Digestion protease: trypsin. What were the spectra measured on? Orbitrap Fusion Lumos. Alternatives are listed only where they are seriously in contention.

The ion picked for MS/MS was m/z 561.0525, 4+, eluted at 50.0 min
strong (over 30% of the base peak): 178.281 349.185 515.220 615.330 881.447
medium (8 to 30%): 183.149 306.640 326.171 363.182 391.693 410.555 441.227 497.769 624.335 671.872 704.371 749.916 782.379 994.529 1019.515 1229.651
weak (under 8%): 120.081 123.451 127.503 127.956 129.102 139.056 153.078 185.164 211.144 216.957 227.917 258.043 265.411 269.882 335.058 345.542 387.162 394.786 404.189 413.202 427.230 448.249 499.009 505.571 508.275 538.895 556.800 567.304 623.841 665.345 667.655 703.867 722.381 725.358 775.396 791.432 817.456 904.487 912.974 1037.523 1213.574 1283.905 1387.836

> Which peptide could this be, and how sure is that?
RDDQPIGVIPIDSIYTPVSR
P(correct): 99%

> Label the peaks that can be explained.
internal-PI-CO 183.149, internal-PI 211.144, b5++ 306.640, internal-PID 326.171, b6++ 363.182, b3 387.162, b7++ 391.693, internal-PIDS 413.202, b8++ 441.227, b9++ 497.769, b4 515.220, prec-NH3++++ 556.800, y11-H2O++ 615.330, y11++ 624.335, y12-H2O++ 671.872, b13++ 703.867, y6-H2O 704.371, y6 722.381, b6 725.358, y14-H2O++ 749.916, b7 782.379, y7-H2O 817.456, b8 881.447, y8-H2O 904.487, b9 994.529, y9-H2O 1019.515, y9 1037.523, y11-H2O 1229.651

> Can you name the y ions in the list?
y6, y9 and y11.

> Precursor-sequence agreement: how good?
Calculated m/z 561.0523 implies an error of +0.4 ppm.

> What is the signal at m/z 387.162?
At m/z 387.162 the ion is b3, which denotes the first 3 residues (RDD), charge 1+.

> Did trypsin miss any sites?
1 missed, following R1.